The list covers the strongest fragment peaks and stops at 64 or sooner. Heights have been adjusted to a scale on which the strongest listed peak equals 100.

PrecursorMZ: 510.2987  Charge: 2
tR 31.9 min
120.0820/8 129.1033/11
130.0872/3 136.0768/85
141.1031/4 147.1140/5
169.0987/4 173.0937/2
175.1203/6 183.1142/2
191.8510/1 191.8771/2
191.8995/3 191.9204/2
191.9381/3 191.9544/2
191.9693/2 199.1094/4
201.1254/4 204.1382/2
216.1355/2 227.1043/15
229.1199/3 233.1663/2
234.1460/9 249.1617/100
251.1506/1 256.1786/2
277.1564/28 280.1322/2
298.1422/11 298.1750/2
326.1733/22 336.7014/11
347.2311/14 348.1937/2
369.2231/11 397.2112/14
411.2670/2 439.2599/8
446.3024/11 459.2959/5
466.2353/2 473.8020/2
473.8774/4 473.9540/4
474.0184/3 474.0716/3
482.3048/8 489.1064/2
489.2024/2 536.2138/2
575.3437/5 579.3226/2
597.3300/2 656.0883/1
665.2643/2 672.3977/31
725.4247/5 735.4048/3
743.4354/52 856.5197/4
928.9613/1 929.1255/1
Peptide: YIAPEVLSK, probability 99%
Elemental formula: C48H78N10O14
Calculated mass: 1018.5699 Da
Bond coverage: 8 of 8
Protein: Serine/threonine-protein kinase PLK1 (PLK1, P53350)
Location: 217-225
Precursor neutral mass: 1018.583 Da
Cleavage: one end was not made by the enzyme
Order not shown by the fragments: none
Assignments: 147.1140 -> y1 | 234.1460 -> y2 | 347.2311 -> y3 | 446.3024 -> y4 | 575.3437 -> y5 | 672.3977 -> y6 | 336.7014 -> y6²⁺ | 743.4354 -> y7 | 856.5197 -> y8 | 277.1564 -> b2 | 348.1937 -> b3 | 129.1033 -> y1-H2O | 130.0872 -> y1-NH3 | 216.1355 -> y2-H2O | 725.4247 -> y7-H2O | 249.1617 -> a2 | 141.1031 -> int AP-CO | 169.0987 -> int AP | 183.1142 -> int LS-H2O | 199.1094 -> int PE-CO | 201.1254 -> int LS | 227.1043 -> int PE | 229.1199 -> int EV | 280.1322 -> int APE-H2O | 298.1422 -> int APE | 326.1733 -> int PEV | 397.2112 -> int APEV | 439.2599 -> int PEVL | 136.0768 -> Y immonium

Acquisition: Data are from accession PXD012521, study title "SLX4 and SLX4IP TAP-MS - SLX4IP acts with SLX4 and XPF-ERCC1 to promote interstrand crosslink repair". Biological source: Homo sapiens. Sample details: strain: HEK293T; material: cells; treatment: mitomycin C; dose: 100 ng/ml; time: 24 h; extract: tandem affinity purification (streptavidin and S-protein beads). The protease here was trypsin. Acquired on Q Exactive with HCD.